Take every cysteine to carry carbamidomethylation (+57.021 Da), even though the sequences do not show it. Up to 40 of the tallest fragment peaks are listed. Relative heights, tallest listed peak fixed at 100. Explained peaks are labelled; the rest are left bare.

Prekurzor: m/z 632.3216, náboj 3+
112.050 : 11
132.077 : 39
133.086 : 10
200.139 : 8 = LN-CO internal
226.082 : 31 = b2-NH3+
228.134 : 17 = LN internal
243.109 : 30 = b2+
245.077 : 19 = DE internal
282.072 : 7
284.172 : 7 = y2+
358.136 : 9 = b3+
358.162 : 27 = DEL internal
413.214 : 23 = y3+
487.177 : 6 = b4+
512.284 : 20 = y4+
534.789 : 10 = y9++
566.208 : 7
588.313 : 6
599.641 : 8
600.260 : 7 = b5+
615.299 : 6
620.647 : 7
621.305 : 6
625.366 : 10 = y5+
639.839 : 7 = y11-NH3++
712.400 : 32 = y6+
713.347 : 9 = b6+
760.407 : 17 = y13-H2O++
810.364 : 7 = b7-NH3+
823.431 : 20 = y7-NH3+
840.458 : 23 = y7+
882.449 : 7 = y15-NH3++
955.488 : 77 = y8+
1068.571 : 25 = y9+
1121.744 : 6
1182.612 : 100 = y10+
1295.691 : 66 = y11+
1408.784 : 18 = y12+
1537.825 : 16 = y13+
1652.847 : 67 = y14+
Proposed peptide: NQDELLNLDQSLVEHK
Chance of being right: 99%
Elemental formula: C80H131N23O30
Monoisotopic mass: 1893.9432 Da
Error: -0.1 ppm
Bond coverage: 13 of 15
Observed mass: 1893.943 Da

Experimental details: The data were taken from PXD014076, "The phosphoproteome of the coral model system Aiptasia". Organism of origin: Exaiptasia diaphana. Peptides were produced with trypsin as the protease. These are deconvoluted peaks, so an ion of higher charge, the precursor included, can appear at its 1+ m/z.